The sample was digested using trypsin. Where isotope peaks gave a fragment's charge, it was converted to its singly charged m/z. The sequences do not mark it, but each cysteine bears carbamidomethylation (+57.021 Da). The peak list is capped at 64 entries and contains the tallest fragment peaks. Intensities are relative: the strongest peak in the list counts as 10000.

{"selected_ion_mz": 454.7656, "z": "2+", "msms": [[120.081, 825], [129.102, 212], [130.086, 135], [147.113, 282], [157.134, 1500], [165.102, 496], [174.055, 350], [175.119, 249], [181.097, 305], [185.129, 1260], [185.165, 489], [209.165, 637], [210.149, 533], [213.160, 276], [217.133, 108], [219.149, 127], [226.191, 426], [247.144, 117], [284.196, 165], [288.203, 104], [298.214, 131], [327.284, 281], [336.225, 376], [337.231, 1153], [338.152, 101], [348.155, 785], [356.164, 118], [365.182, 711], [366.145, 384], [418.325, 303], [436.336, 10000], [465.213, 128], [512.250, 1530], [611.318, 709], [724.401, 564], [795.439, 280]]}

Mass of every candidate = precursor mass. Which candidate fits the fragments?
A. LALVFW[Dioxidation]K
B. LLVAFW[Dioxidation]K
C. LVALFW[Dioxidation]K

Pick A, LALVFW[Dioxidation]K. b and y ions matched: 8 for A, 4 for B and 6 for C.

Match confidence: 0.90
What each peak is:
120.08: immonium F
129.10: y1-H2O+
130.09: y1-NH3+
147.11: y1+
157.13: a2+
185.13: b2+
284.20: internal-ALV
298.21: b3+
348.16: y2-NH3+
365.18: y2+
465.21: internal-VFW[Dioxidation]
512.25: y3+
611.32: y4+
724.40: y5+
795.44: y6+